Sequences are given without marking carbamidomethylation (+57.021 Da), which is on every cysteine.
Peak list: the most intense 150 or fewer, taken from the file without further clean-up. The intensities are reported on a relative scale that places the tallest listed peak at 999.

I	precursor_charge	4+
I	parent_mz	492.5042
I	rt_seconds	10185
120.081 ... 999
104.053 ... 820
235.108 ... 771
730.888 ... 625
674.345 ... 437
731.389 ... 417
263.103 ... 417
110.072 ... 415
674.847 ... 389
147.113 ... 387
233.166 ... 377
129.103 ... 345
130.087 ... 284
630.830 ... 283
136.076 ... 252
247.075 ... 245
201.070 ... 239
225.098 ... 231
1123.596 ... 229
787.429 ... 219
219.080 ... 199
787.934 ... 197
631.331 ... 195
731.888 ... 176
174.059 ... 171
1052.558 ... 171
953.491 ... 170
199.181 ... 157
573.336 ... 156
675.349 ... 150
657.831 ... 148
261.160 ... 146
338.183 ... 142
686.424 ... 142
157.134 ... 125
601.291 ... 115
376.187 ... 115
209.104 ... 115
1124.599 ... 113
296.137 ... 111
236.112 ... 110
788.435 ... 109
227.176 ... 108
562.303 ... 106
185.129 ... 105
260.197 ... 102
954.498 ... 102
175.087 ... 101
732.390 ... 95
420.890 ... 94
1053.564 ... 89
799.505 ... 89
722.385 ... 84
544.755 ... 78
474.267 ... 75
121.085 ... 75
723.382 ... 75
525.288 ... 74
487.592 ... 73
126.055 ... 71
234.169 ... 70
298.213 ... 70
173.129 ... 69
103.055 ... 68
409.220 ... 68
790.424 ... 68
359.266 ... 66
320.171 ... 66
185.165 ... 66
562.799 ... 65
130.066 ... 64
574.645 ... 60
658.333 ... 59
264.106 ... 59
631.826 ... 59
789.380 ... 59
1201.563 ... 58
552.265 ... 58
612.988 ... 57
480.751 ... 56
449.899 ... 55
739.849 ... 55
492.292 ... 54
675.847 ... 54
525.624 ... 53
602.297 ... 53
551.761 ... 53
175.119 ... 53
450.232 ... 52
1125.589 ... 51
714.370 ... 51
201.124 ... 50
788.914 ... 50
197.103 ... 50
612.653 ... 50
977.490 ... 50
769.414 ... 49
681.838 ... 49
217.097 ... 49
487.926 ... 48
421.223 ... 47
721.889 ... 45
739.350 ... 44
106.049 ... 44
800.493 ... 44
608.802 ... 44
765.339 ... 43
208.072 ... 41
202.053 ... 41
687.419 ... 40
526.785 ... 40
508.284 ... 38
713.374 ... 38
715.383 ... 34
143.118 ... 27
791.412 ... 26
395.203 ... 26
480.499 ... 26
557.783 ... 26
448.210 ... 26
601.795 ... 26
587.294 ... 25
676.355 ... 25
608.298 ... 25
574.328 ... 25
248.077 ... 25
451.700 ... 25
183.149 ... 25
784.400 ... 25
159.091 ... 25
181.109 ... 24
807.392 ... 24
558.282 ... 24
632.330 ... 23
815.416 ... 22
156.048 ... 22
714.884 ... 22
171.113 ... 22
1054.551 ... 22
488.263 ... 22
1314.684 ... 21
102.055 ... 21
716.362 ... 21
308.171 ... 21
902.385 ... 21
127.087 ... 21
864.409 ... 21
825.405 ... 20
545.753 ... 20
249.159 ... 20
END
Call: MDFILSHAVYCRDVLK
Assignment confidence: 99%
Alternative assignments: none close
Modified residues: only the fixed ones
Theoretical neutral mass: 1965.9805 Da
Precursor error: +3.7 ppm
Bonds covered: 13 of 15
Protein: UDP-glucose:glycoprotein glucosyltransferase 1 (UGGT1, Q9NYU2)
Protein positions: 870-885
Stretches of unproven order: C11-D13
Fragment assignments: 147.113 = y1 | 260.197 = y2 | 359.266 = y3 | 790.424 = y6 | 953.491 = y7 | 1052.558 = y8 | 526.785 = y8 2+ | 1123.596 = y9 | 562.303 = y9 2+ | 630.830 = y10 2+ | 420.890 = y10 3+ | 674.345 = y11 2+ | 449.899 = y11 3+ | 730.888 = y12 2+ | 487.592 = y12 3+ | 787.429 = y13 2+ | 525.288 = y13 3+ | 612.653 = y15 3+ | 247.075 = b2 | 129.103 = y1-H2O | 130.087 = y1-NH3 | 721.889 = y12-H2O 2+ | 219.080 = a2 | 143.118 = int(AV-CO) | 171.113 = int(AV) | 173.129 = int(LS-CO) | 181.109 = int(HA-CO) | 197.103 = int(SH-CO) | 199.181 = int(IL-CO) | 201.124 = int(LS) | 209.104 = int(HA) | 225.098 = int(SH) | 227.176 = int(IL) | 233.166 = int(FI-CO) | 235.108 = int(DF-CO) | 261.160 = int(FI) | 263.103 = int(DF) | 296.137 = int(SHA) | 308.171 = int(HAV) | 320.171 = int(LSH-H2O) | 338.183 = int(LSH) | 376.187 = int(DFI) | 395.203 = int(SHAV) | 409.220 = int(LSHA) | 104.053 = imm. M | 110.072 = imm. H | 120.081 = imm. F | 136.076 = imm. Y | 121.085 = imm. F 13C | 234.169 = int(FI-CO) 13C | 236.112 = int(DF-CO) 13C | 248.077 = b2 13C | 264.106 = int(DF) 13C | 421.223 = y10 3+ 13C | 450.232 = y11 3+ 13C | 487.926 = y12 3+ 13C | 488.263 = y12 3+ 13C2 | 525.624 = y13 3+ 13C | 562.799 = y9 2+ 13C | 612.988 = y15 3+ 13C | 631.331 = y10 2+ 13C | 674.847 = y11 2+ 13C | 675.349 = y11 2+ 13C2 | 675.847 = y11 2+ 13C3 | 731.389 = y12 2+ 13C | 731.888 = y12 2+ 13C2 | 732.390 = y12 2+ 13C3 | 787.934 = y13 2+ 13C | 788.435 = y13 2+ 13C2 | 954.498 = y7 13C | 1053.564 = y8 13C | 1124.599 = y9 13C

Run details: The sample originates from Homo sapiens. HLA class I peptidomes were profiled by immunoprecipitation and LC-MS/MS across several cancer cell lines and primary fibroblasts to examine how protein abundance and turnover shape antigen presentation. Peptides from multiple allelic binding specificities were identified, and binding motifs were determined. Fragmentation = HCD.